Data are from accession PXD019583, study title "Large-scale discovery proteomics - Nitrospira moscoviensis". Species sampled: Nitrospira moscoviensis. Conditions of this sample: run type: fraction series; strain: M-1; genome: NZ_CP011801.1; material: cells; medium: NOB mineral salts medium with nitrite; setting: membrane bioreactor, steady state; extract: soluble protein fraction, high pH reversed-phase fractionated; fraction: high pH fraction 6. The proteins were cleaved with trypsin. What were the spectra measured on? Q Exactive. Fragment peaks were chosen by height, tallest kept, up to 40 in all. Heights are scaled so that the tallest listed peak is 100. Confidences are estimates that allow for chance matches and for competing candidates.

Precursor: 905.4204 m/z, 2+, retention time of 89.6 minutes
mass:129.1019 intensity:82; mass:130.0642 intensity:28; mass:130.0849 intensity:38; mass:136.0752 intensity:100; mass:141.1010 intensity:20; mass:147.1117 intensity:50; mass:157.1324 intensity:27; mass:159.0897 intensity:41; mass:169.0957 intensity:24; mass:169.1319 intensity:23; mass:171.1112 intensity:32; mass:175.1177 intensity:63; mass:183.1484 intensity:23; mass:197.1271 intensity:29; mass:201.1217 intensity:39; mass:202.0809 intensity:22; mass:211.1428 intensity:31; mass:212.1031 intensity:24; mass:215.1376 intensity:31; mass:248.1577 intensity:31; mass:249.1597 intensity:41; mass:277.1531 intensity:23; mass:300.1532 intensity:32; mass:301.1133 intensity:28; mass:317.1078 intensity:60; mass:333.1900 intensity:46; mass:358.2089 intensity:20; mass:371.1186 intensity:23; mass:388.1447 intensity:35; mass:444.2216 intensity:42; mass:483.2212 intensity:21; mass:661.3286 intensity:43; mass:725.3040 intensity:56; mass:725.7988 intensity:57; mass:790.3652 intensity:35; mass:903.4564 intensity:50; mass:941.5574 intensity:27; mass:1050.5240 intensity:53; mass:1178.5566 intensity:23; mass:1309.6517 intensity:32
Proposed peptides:
1. LSNDAMQFLEAQEWK: confident, 99%
Modified residues: none | Chemical formula: C80H120N20O26S | Error: -7.8 ppm | Share of listed intensity explained: 46% | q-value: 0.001 | Source protein: Putative transmembrane signal transduction receptor and sigma-54 dependent response regulator (NITMOv2_0792, A0A0K2G9E2) | Precursor neutral mass: 1808.826 Da | Stretches of unproven order: L1-S2, N3-M6, A11-E13
Peak assignments: y1-H2O at 129.1019; internal-SND at 317.1078; y8 at 1050.5240; y1 at 147.1117; y7 at 903.4564; y2 at 333.1900; y5 at 661.3286; y3-H2O at 444.2216; imm. W at 159.0897; b2 at 201.1217; y1-NH3 at 130.0849; y6 at 790.3652; internal-SNDA at 388.1447; internal-NDA at 301.1133; y9 at 1178.5566; b5-H2O at 483.2212